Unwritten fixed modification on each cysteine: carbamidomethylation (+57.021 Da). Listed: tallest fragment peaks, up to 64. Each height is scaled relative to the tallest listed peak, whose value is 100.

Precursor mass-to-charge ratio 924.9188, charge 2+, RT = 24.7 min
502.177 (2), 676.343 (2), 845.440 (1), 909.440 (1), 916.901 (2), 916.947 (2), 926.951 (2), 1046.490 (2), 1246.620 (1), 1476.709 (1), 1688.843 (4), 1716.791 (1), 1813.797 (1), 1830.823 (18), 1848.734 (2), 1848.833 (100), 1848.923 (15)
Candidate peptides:
  EQDETSIHTMSSEVQK	very likely
Elemental formula: C74H121N21O32S | Calculated monoisotopic mass: 1847.8207 Da | Explained intensity: 68% | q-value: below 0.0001 | Precursor neutral mass: 1847.823 Da | Order taken from the database: E1-D3, S6-I7, T9-K16
Assigned peaks: b4 (502.18); y8 (909.44); y9 (1046.49); y11 (1246.62); y13 (1476.71); precursor (1848.83)

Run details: The biological material was derived from Chryseobacterium nematophagum. Experimental condition: material: culture supernatant (secreted proteins); time: overnight culture; extract: TCA precipitation. Digest: trypsin. Spectra were acquired on timsTOF HT.